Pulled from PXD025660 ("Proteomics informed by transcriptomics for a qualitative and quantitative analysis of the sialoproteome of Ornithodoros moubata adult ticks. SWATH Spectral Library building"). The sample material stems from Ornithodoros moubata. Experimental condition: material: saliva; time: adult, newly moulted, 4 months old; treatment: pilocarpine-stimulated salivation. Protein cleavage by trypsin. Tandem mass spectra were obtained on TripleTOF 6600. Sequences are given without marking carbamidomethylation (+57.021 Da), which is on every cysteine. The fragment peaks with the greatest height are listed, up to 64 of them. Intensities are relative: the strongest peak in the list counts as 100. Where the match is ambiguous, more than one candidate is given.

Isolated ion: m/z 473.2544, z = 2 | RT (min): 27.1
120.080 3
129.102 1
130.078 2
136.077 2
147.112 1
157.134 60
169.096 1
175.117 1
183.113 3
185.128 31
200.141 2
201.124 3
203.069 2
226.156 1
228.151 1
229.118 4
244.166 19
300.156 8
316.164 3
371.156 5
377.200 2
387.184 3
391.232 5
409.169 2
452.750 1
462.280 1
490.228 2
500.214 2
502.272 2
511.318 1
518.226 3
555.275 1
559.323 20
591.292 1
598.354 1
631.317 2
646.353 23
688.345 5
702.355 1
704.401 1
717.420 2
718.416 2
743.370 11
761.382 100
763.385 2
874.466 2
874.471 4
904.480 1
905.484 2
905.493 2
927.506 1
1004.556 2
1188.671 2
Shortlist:
  ALDSPAFPK 0.99
Formula: C44H68N10O13; Calculated mass: 944.4967 Da; Precursor error: -2.6 ppm; Backbone bonds with an ion: 8 of 8; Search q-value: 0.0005; Protein's organism: Ornithodoros moubata; Measured neutral mass: 944.494 Da; Residues the ladder does not order: none
Fragment annotation:
y(1): 147.112
y(2): 244.166
y(3): 391.232
y(4): 462.280
y(5): 559.323
y(6): 646.353
y(7): 761.382
y(8): 874.466
b(2): 185.128
b(3): 300.156
b(4): 387.184
b(6): 555.275
b(7): 702.355
y(1)-H2O: 129.102
y(2)-H2O: 226.156
y(7)-H2O: 743.370
a(2): 157.134
internal PA: 169.096
internal LD-CO: 201.124
internal DS: 203.069
internal LD: 229.118
internal PAF: 316.164
internal DSPA: 371.156
immonium F: 120.080